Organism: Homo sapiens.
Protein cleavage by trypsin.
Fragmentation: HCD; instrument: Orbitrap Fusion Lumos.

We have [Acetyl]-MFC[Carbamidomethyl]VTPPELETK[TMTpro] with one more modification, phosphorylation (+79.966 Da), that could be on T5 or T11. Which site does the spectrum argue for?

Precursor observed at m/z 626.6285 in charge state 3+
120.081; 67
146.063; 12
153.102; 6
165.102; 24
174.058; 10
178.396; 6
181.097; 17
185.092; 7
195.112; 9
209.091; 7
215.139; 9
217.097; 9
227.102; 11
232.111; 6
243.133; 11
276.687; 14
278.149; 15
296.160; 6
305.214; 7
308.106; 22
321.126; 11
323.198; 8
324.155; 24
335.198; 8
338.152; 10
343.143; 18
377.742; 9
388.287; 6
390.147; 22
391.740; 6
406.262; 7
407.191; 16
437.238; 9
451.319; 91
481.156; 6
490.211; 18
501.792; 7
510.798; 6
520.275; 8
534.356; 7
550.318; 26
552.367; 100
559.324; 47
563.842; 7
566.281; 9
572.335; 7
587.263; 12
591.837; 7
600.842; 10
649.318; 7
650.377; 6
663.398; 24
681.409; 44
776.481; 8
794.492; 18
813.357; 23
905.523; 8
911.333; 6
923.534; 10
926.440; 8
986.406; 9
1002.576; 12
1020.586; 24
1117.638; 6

The modification sits at T5, so the peptide is [Acetyl]-MFC[Carbamidomethyl]VT[Phospho]PPELETK[TMTpro]. Evidence: y2 at 552.367, y7^2 at 559.324 and y3 at 681.409. Fits T5. Does not fit T11.

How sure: 99%
Peak labels:
mz,ion
120.081,imm. F
146.063,a1
174.058,b1
195.112,int PP
209.091,int PE-H2O
215.139,int EL-CO
227.102,int PE
243.133,int EL
276.687,y2^2
305.214,whole tag
308.106,int FC[Carbamidomethyl]
321.126,b2
324.155,int PPE
437.238,int PPEL
451.319,y1
481.156,b3
501.792,y6-H2O^2
510.798,y6^2
534.356,y2-H2O
550.318,y7-H2O^2
552.367,y2
559.324,y7^2
566.281,int PPELE
600.842,y8-H3PO4^2
650.377,y9-H3PO4^2
663.398,y3-H2O
681.409,y3
776.481,y4-H2O
794.492,y4
905.523,y5-H2O
923.534,y5
986.406,b8-H3PO4
1002.576,y6-H2O
1020.586,y6
1117.638,y7